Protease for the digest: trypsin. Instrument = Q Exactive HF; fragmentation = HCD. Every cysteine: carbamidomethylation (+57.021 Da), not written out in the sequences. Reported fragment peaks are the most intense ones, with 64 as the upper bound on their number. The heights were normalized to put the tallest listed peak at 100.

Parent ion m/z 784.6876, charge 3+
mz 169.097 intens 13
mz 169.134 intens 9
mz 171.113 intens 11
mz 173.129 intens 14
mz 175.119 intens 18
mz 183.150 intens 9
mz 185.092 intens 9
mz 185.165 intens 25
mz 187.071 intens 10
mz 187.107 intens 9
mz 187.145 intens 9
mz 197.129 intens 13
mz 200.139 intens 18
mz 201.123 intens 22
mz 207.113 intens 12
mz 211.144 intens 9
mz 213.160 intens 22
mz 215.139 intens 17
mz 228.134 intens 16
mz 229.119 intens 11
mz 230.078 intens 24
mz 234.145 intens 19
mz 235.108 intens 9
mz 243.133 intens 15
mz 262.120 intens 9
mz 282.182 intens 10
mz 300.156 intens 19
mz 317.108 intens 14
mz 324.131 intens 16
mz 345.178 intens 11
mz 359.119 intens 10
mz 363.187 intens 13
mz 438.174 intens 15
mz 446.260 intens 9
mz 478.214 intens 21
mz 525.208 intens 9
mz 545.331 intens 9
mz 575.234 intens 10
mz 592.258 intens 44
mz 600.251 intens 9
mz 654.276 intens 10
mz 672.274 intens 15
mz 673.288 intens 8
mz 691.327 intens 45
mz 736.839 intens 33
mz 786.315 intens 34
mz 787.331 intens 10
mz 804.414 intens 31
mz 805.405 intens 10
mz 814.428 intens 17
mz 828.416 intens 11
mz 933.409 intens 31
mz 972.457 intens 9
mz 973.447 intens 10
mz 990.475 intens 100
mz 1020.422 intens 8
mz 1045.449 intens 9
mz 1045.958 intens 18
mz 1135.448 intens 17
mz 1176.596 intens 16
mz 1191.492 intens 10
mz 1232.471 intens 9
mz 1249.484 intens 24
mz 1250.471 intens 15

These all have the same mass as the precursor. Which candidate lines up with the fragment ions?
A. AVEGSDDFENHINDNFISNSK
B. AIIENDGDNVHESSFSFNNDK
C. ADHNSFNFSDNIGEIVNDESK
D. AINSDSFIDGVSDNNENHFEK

C
Matching b and y ions: 3 for A, 2 for B, 16 for C and 0 for D.

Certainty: high
Fragment ions:
171.113	int(IG)
185.165	int(IV-CO)
187.071	b2
200.139	int(NI-CO)
207.113	int(SF-CO)
213.160	int(IV)
215.139	int(EI-CO)
228.134	int(NI)
230.078	int(DN)
234.145	y2
235.108	int(SF)
243.133	int(EI)
262.120	int(FN)
300.156	int(IGE)
317.108	int(SDN)
324.131	b3
345.178	y3-H2O
359.119	int(NDE)
363.187	y3
438.174	b4
478.214	y4
525.208	b5
575.234	y5-NH3
592.258	y5
672.274	b6
691.327	y6
786.315	b7
804.414	y7
972.457	y9-H2O
973.447	y9-NH3
990.475	y9
1020.422	b9
1135.448	b10
1232.471	b11-NH3
1249.484	b11